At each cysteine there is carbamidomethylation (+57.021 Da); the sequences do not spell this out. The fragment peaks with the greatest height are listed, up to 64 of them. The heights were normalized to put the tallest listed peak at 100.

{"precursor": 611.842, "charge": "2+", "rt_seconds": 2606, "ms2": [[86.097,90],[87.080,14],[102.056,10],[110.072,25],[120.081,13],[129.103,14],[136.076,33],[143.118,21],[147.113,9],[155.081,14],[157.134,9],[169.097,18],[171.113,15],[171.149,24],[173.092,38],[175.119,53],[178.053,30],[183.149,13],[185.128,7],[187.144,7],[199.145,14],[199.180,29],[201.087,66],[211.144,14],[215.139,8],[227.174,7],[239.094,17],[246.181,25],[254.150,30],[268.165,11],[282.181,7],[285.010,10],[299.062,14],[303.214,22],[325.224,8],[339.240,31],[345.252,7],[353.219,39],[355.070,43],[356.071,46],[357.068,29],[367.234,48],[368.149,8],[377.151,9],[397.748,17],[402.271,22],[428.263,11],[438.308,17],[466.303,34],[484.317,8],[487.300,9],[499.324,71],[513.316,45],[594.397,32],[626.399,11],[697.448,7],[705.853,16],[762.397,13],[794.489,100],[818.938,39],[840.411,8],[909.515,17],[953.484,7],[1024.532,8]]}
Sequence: AELDPALPAAVR
Conf.: 99%
Alternative assignments: none
Elemental formula: C54H91N15O17 | Explained intensity: 33% | Precursor neutral mass: 1221.669 Da | Order taken from the database: A1-E2, P5-A6, P8-V11
Identified fragments: 175.12 = y1, 513.32 = y5, 626.40 = y6, 794.49 = y8, 397.75 = y8++, 909.52 = y9, 201.09 = b2, 173.09 = a2, 282.18 = int PAL, 353.22 = int ALPA, 86.10 = imm L/I, 102.06 = imm E

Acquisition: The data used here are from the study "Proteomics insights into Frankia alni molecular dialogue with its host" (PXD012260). In terms of species, the sample is from Frankia alni ACN14a. The proteins underwent trypsin digestion. Measured on Q Exactive.